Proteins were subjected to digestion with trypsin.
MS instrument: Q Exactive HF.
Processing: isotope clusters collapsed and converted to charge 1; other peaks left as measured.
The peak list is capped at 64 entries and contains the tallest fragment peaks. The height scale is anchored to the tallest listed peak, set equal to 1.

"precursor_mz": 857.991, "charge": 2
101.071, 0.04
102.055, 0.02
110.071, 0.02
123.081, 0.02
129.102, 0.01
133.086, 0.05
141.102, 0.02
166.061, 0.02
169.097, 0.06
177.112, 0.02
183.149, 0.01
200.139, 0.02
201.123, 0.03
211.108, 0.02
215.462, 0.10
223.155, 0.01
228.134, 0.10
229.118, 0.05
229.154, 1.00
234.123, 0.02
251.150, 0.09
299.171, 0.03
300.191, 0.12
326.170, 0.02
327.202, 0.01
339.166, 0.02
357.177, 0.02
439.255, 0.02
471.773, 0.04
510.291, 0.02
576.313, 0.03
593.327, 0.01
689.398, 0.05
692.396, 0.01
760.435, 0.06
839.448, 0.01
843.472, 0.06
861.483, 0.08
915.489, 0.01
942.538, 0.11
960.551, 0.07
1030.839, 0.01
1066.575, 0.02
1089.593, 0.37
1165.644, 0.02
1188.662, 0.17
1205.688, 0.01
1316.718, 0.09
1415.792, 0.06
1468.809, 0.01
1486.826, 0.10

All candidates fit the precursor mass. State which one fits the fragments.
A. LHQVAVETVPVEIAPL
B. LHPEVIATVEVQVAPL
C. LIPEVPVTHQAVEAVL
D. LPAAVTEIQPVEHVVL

Answer: B
Per candidate, the matched b and y ions number 5 for A, 13 for B, 2 for C and 0 for D.

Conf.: 99%
Labelled peaks: 229.154: y2 | 300.191: y3 | 251.150: b2 | 576.313: b5 | 689.398: b6 | 760.435: b7 | 861.483: b8 | 960.551: b9 | 1089.593: b10 | 1188.662: b11 | 1316.718: b12 | 1415.792: b13 | 1486.826: b14 | 510.291: y5-NH3 | 843.472: b8-H2O | 942.538: b9-H2O | 471.773: b9-H2O++ | 1468.809: b14-H2O | 223.155: a2 | 141.102: int AP-CO | 169.097: int AP | 200.139: int VQ-CO | 201.123: int TV | 211.108: int EV-H2O | 228.134: int VQ | 229.118: int EV | 299.171: int QVA | 326.170: int PEV | 327.202: int VQV | 339.166: int EVQ-H2O | 357.177: int EVQ | 439.255: int PEVI | 101.071: imm. Q | 102.055: imm. E | 110.071: imm. H